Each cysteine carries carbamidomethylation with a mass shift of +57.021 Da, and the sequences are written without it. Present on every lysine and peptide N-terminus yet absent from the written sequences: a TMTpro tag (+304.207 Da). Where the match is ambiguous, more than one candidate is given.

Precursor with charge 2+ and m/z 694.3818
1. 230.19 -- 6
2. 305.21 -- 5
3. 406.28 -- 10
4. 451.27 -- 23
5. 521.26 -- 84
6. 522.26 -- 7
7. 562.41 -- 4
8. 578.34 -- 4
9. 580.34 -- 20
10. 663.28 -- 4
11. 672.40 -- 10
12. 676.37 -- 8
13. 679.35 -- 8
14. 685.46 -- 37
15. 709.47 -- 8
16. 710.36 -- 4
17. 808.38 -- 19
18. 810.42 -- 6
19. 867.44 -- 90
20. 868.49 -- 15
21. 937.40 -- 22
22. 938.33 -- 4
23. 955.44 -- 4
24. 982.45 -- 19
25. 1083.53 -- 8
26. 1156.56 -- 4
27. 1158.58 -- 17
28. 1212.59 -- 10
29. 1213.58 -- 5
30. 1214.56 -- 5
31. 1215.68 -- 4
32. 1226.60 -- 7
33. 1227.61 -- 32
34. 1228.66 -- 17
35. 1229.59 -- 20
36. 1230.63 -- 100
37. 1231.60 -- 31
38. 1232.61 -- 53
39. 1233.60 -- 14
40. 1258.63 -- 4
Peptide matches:
  TDGTEEK (confidence 99%)
Modified residues: only the fixed ones | Formula: C46[13C]14H100N10[15N]4O22 | Calculated monoisotopic mass: 1386.7488 Da | Precursor mass error: +0.2 ppm | Share of listed intensity explained: 51% | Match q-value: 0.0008 | Precursor neutral mass: 1386.749 Da | Order not fixed by the main ion series: none
Explained peaks: y5 = 867.44, b2 = 521.26, parent-H2O++ = 685.46, y1 = 451.27, b6 = 937.40, y2 = 580.34, b5 = 808.38, y6 = 982.45, y5 isotope = 868.49, b1 = 406.28, b4 = 679.35, y3 = 709.47, b2 isotope = 522.26, y4 = 810.42, b3 = 578.34, b6 isotope = 938.33, y2-H2O = 562.41, y3 isotope = 710.36

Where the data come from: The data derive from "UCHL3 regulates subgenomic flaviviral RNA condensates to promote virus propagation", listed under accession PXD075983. The sample derives from Homo sapiens. Sample details: strain: HEK293; material: streptavidin pulldown of cell lysate; extract: biotinylated proteins (BASU proximity labelling, streptavidin enrichment); mixed conditions: ZIKV sfRNA-BoxB or control RNA motif, Zika virus or mock infection. The proteins were cleaved with trypsin. MS2 spectra: CID, acquired on Q Exactive HF. MS2 resolution: low (0.5 m/z tolerance).